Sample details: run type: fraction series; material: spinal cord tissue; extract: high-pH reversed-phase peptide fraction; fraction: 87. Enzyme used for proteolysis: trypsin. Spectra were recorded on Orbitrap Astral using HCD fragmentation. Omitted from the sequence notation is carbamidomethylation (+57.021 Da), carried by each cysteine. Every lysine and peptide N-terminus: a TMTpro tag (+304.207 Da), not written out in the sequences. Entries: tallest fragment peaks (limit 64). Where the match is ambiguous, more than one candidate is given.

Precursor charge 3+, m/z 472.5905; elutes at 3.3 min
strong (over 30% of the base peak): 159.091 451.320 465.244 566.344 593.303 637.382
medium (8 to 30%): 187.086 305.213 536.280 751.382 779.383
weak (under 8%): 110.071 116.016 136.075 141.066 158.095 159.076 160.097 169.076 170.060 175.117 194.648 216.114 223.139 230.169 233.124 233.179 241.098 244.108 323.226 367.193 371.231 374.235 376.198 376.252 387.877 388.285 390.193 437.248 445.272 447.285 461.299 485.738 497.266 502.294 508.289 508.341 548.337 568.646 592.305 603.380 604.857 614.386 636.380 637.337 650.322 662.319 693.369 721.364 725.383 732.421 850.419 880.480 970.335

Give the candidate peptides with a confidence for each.
CAGWADK
Certainty: firm, 99%

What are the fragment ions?
159.091 immonium W | 160.097 immonium W iso1 | 216.114 internal GW-CO | 244.108 internal GW | 305.213 whole tag | 437.248 a1 | 451.320 y1 | 465.244 b1 | 508.289 a2 | 536.280 b2 | 548.337 y2-H2O | 566.344 y2 | 593.303 b3 | 637.382 y3 | 751.382 a4 | 779.383 b4 | 850.419 b5 | 880.480 y5

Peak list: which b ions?
b1, b2, b3, b4 and b5.

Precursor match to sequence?
Expected m/z 472.5914; deviation -1.9 ppm.